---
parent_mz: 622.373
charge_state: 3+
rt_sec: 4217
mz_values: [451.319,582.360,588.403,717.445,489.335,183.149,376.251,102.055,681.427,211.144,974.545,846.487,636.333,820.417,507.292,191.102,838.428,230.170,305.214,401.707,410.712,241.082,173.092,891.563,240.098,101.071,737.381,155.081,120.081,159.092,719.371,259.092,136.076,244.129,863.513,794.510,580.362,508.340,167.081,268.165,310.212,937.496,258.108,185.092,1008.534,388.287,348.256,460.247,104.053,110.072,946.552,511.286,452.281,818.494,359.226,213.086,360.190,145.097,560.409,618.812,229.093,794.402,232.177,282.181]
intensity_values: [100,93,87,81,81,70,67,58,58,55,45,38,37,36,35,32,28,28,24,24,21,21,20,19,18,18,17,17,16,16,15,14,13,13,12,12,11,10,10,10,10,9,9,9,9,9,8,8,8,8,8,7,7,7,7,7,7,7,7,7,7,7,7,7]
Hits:
1. (tmtpro)-ALVEEQPLVMK(tmtpro) (confidence 99%)
Calculated monoisotopic mass: 1864.0989 Da; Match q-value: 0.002; Protein match: Protein EXORDIUM-like 2 (EXL2, Q9FE06); Order not shown by the fragments: none
Annotated peaks:
Imm-Q: 101.071
Imm-E: 102.055
Imm-M: 104.053
internal-PL-28: 183.149
internal-PL: 211.144
internal-EQ-18: 240.098
internal-EE-18: 241.082
internal-EQ: 258.108
internal-EE: 259.092
whole tag: 305.214
internal-PLV: 310.212
a1: 348.256
b1: 376.251
y1: 451.319
b2: 489.335
a3: 560.409
y2: 582.360
b3: 588.403
y3: 681.427
b4: 717.445
y4: 794.510
a5: 818.494
b5: 846.487
y5: 891.563
a6: 946.552
b6: 974.545

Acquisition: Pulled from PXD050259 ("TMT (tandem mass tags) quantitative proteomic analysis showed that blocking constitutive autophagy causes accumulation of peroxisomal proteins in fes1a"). Organism of origin: Arabidopsis thaliana. The sample: material: seedlings; medium: MS solid medium. The digesting enzyme was trypsin. Instrument: Q Exactive HF (fragmentation by HCD).